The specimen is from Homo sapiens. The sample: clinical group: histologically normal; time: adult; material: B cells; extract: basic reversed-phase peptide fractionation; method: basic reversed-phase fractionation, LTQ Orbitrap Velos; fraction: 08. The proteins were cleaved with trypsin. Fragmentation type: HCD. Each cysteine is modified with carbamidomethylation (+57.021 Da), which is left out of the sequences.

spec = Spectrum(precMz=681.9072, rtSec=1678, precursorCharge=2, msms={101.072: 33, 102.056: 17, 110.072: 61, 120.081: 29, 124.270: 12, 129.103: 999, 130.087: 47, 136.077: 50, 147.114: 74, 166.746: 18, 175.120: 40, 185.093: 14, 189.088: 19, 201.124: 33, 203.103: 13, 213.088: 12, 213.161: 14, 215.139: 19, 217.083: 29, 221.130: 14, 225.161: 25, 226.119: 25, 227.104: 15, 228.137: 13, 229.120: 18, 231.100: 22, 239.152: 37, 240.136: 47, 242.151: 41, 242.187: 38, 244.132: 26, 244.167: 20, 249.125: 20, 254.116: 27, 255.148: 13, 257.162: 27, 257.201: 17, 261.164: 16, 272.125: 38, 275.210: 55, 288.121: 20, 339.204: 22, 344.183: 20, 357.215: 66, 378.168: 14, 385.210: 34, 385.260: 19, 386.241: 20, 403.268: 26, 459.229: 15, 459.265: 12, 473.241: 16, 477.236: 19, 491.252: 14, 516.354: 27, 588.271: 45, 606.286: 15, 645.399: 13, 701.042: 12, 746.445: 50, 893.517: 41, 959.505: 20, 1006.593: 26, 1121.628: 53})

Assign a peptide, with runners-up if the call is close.
LKDLFTELQKK (prob. 0.99)

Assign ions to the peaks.
m/z 147.11: y1
m/z 275.21: y2
m/z 403.27: y3
m/z 516.35: y4
m/z 645.40: y5
m/z 746.45: y6
m/z 893.52: y7
m/z 1006.59: y8
m/z 1121.63: y9
m/z 242.19: b2
m/z 357.22: b3
m/z 129.10: y1-H2O
m/z 130.09: y1-NH3
m/z 257.20: y2-H2O
m/z 385.26: y3-H2O
m/z 386.24: y3-NH3
m/z 225.16: b2-NH3
m/z 339.20: b3-H2O
m/z 344.18: internal TEL
m/z 378.17: internal FTE
m/z 477.24: internal DLFT
m/z 491.25: internal LFTE
m/z 101.07: imm(Q)
m/z 102.06: imm(E)
m/z 120.08: imm(F)

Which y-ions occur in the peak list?
y1, y2, y3, y4, y5, y6, y7, y8 and y9.

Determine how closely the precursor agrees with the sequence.
The theoretical value, m/z 681.9032, yields a relative error of +5.9 ppm.

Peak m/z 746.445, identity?
m/z 746.445 corresponds to y6, i.e. the last 6 residues (TELQKK), charge 1+.